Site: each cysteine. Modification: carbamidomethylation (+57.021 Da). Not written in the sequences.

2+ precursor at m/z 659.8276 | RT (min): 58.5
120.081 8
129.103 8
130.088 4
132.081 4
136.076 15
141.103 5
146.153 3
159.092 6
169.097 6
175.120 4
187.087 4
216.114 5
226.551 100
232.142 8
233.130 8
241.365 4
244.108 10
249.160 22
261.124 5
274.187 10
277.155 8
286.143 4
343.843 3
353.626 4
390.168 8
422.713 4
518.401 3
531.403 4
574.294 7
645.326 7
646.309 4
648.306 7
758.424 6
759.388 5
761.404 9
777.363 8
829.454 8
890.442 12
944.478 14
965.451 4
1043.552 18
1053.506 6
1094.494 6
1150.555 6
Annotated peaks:
175.120 → y1
232.142 → y2
648.306 → y6
761.404 → y7
890.442 → y8
1053.506 → y9
1150.555 → y10
169.097 → b2
141.103 → a2
136.076 → Imm-Y
Likeliest peptide: PAPYEIMVADGR (99%)
Modified residues: none
Molecular formula: C58H91N15O18S
Cleavages seen: 7 of 11
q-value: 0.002
Protein match: Calcofluor white hypersensitive protein (FOMPIDRAFT_1128153, S8E2U4)
Location: 884-895
Observed mass: 1317.641 Da
Order not shown by the fragments: P1-A2, M7-D10

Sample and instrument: This sample is of Fomitopsis pinicola origin. Digestion: trypsin. Analysis was carried out on Orbitrap Exploris 480.